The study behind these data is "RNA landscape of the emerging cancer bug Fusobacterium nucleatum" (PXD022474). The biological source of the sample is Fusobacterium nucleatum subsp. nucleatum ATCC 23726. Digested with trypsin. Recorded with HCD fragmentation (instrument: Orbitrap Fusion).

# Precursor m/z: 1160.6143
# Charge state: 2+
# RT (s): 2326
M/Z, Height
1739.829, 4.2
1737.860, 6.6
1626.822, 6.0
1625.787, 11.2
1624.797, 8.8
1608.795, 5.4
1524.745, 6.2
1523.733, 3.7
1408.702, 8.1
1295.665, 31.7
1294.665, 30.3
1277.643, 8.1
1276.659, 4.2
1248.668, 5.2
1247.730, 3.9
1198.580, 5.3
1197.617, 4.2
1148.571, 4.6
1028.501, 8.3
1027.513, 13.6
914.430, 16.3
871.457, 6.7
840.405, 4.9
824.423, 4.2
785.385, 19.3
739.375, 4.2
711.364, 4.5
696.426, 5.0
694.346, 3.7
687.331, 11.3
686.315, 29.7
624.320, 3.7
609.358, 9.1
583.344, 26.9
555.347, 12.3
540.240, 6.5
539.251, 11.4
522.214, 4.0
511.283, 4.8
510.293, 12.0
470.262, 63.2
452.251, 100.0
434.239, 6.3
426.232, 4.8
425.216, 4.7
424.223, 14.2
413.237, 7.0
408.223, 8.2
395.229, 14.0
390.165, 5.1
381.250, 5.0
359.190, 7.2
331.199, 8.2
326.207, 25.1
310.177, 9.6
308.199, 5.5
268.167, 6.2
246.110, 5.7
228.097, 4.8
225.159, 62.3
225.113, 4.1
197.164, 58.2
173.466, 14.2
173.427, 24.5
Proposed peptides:
#1 (+26)-VVTSGIITDNPGLLEVFDNYK (confidence 0.90)
Precursor error: +6.1 ppm; Matched intensity: 79%; Backbone bonds with an ion: 17 of 20; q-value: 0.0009; Organism: Fusobacterium nucleatum; Observed mass: 2319.214 Da
Annotation:
m/z 197.164: a2+
m/z 225.159: b2+
m/z 228.097: int. TSG-H2O
m/z 246.110: int. TSG
m/z 268.167: int. PGL
m/z 308.199: b3-H2O+
m/z 310.177: y2+
m/z 326.207: b3+
m/z 359.190: int. TSGI
m/z 381.250: int. PGLL
m/z 395.229: b4-H2O+
m/z 413.237: b4+
m/z 424.223: y3+
m/z 452.251: b5-H2O+
m/z 470.262: b5+
m/z 510.293: int. PGLLE
m/z 522.214: y4-NH3+
m/z 539.251: y4+
m/z 555.347: a6+
m/z 583.344: b6+
m/z 609.358: int. PGLLEV
m/z 686.315: y5+
m/z 696.426: b7+
m/z 785.385: y6+
m/z 914.430: y7+
m/z 1027.513: y8+
m/z 1197.617: y10+
m/z 1276.659: b13-NH3+
m/z 1277.643: y11-NH3+
m/z 1294.665: y11+
m/z 1295.665: y11+ M+1
m/z 1408.702: y12+
m/z 1523.733: y13+
m/z 1524.745: y13+ M+1
m/z 1624.797: y14+
m/z 1625.787: y14+ M+1
m/z 1737.860: y15+